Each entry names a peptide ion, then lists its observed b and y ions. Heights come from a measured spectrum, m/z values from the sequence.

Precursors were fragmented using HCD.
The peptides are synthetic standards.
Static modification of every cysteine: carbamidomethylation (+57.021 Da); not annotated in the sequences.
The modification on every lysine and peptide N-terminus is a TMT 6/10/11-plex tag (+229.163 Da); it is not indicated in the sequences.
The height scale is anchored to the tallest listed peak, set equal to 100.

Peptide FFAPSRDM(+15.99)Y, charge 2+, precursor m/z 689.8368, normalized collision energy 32
182.081: 8.0 = y1
329.117: 4.0 = y2
377.239: 56.0 = b1
468.269: 19.0 = b6²⁺
524.307: 45.0 = b2
525.782: 66.0 = b7²⁺
595.344: 100.0 = b3
779.429: 19.0 = b5
784.329: 21.0 = y6
855.367: 19.0 = y7
1002.435: 34.0 = y8

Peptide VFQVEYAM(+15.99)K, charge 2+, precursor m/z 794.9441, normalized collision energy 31
329.239: 100.0 = b1
376.276: 35.0 = y1
476.307: 45.0 = b2
523.311: 10.0 = y2
594.348: 13.0 = y3
604.366: 66.0 = b3
703.434: 40.0 = b4
757.412: 16.0 = y4
832.477: 50.0 = b5
886.454: 18.0 = y5
985.523: 10.0 = y6
995.540: 24.0 = b6
1066.577: 24.0 = b7
1113.581: 8.0 = y7
1213.612: 3.0 = b8
1260.650: 16.0 = y8

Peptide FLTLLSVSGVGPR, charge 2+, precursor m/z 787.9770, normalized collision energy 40
175.119: 13.0 = y1
272.172: 11.0 = y2
329.193: 15.0 = y3
377.239: 100.0 = b1
428.262: 5.0 = y4
485.283: 9.0 = y5
490.323: 37.0 = b2
572.315: 9.0 = y6
591.370: 38.0 = b3
671.383: 6.0 = y7
704.454: 26.0 = b4
758.416: 16.0 = y8
817.539: 17.0 = b5
871.500: 15.0 = y9
904.570: 12.0 = b6
984.584: 12.0 = y10
1003.639: 1.0 = b7
1085.631: 20.0 = y11
1090.671: 3.0 = b8
1147.692: 2.0 = b9
1198.715: 15.0 = y12

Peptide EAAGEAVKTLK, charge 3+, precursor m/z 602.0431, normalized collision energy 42
359.213: 84.0 = b1
376.276: 100.0 = y1
430.250: 46.0 = b2
474.336: 14.0 = y4²⁺
489.360: 30.0 = y2
501.287: 28.0 = b3
523.871: 10.0 = y5²⁺
558.308: 18.0 = b4
559.389: 16.0 = y6²⁺
590.407: 44.0 = y3
607.861: 16.0 = b8²⁺
623.910: 4.0 = y7²⁺
652.421: 8.0 = y8²⁺
658.385: 10.0 = b9²⁺
687.351: 38.0 = b5
687.940: 10.0 = y9²⁺
714.927: 6.0 = b10²⁺
723.458: 14.0 = y10²⁺
758.388: 30.0 = b6
857.457: 20.0 = b7
947.665: 8.0 = y4
1046.734: 2.0 = y5

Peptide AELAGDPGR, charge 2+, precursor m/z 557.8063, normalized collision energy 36
175.119: 14.0 = y1
301.207: 5.0 = b1
329.193: 100.0 = y3
430.250: 9.0 = b2
543.334: 7.0 = b3
614.371: 5.0 = b4
671.393: 3.0 = b5
786.419: 68.0 = b6

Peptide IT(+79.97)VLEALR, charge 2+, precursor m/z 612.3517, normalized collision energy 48
175.119: 100.0 = y1
288.203: 9.0 = y2
343.254: 30.0 = b1
359.240: 40.0 = y3
488.283: 6.0 = y4
601.367: 8.0 = y5
623.337: 2.0 = b3
700.435: 10.0 = y6
736.421: 2.0 = b4
865.463: 1.0 = b5

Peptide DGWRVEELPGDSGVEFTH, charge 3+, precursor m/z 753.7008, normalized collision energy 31
156.077: 100.0 = y1
257.124: 26.4 = y2
345.197: 12.5 = b1
372.703: 4.2 = b4²⁺
404.193: 8.3 = y3
486.759: 4.2 = b6²⁺
523.233: 4.2 = y10²⁺
533.235: 2.8 = y4
551.280: 12.5 = b7²⁺
607.822: 15.3 = b8²⁺
742.373: 38.9 = b11²⁺
744.399: 8.3 = b4
776.357: 5.6 = y7
785.889: 6.9 = b12²⁺
814.399: 41.7 = b13²⁺
863.934: 31.9 = b14²⁺
928.455: 65.3 = b15²⁺
929.442: 15.3 = y16²⁺
1001.989: 20.8 = b16²⁺
1045.458: 6.9 = y10
1052.513: 18.1 = b17²⁺
1214.637: 5.6 = b8

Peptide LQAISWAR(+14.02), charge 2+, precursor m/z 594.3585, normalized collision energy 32
189.135: 100.0 = y1
260.172: 6.0 = y2
343.254: 65.0 = b1
471.313: 35.0 = b2
533.283: 18.0 = y4
542.350: 26.0 = b3
646.367: 12.0 = y5
655.434: 40.0 = b4
717.404: 26.0 = y6
742.466: 50.0 = b5
845.463: 62.0 = y7
928.545: 21.0 = b6
999.582: 40.0 = b7

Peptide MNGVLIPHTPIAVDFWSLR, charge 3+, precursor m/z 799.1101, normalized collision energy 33
175.119: 7.0 = y1
475.254: 2.0 = b2
532.275: 7.0 = b3
546.315: 20.0 = b8²⁺
561.314: 2.0 = y4
596.839: 19.0 = b9²⁺
602.330: 5.0 = y10²⁺
631.344: 34.0 = b4
645.366: 2.0 = b10²⁺
652.854: 4.0 = y11²⁺
708.383: 24.0 = y5
744.428: 88.0 = b5
769.909: 5.0 = y13²⁺
823.410: 6.0 = y6
857.512: 100.0 = b6
922.478: 6.0 = y7
993.515: 14.0 = y8
1091.623: 3.0 = b8
1106.599: 6.0 = y9
1192.671: 2.0 = b9
1203.652: 81.0 = y10
1304.700: 12.0 = y11
1441.759: 5.0 = y12
1538.811: 5.0 = y13

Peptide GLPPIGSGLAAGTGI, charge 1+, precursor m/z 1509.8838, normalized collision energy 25
400.276: 17.0 = b2
497.328: 5.0 = b3
707.465: 23.0 = b5
764.487: 8.0 = b6
803.426: 3.0 = y10
851.519: 10.0 = b7
908.540: 6.0 = b8
1021.624: 20.0 = b9
1092.661: 25.0 = b10
1110.615: 100.0 = y13
1163.699: 29.0 = b11
1220.720: 8.0 = b12
1223.699: 3.0 = y14
1321.768: 13.0 = b13
1378.789: 4.0 = b14

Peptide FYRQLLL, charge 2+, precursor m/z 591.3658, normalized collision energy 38
132.102: 35.7 = y1
245.186: 55.4 = y2
377.239: 62.5 = b1
412.734: 89.3 = b4²⁺
469.276: 89.3 = b5²⁺
486.329: 19.6 = y4
525.819: 100.0 = b6²⁺
540.302: 51.8 = b2
642.430: 14.3 = y5
696.403: 55.4 = b3
805.493: 30.4 = y6

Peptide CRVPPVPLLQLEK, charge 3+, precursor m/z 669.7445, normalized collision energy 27
376.276: 27.3 = y1
469.776: 45.5 = b6²⁺
505.318: 54.5 = y2
518.302: 9.1 = b7²⁺
535.345: 45.5 = y7²⁺
574.844: 54.5 = b8²⁺
618.402: 54.5 = y3
631.386: 81.8 = b9²⁺
681.932: 18.2 = y10²⁺
695.416: 100.0 = b10²⁺
746.461: 45.5 = y4
751.958: 54.5 = b11²⁺
816.479: 18.2 = b12²⁺
859.545: 18.2 = y5
938.544: 36.4 = b6
1069.682: 18.2 = y7

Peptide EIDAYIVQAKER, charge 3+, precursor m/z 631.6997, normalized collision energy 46
175.119: 33.0 = y1
304.162: 4.0 = y2
331.213: 25.0 = y3²⁺
359.213: 39.0 = b1
366.732: 1.0 = y4²⁺
430.761: 2.0 = y5²⁺
472.297: 13.0 = b2
480.295: 2.0 = y6²⁺
536.837: 2.0 = y7²⁺
587.324: 100.0 = b3
618.369: 2.0 = y8²⁺
653.888: 4.0 = y9²⁺
658.361: 73.0 = b4
661.419: 3.0 = y3
711.401: 1.0 = y10²⁺
732.457: 7.0 = y4
767.943: 1.0 = y11²⁺
821.424: 48.0 = b5
860.515: 9.0 = y5
934.508: 11.0 = b6
959.584: 14.0 = y6
1033.577: 3.0 = b7
1072.668: 8.0 = y7
1235.731: 4.0 = y8
1306.768: 3.0 = y9
1421.795: 3.0 = y10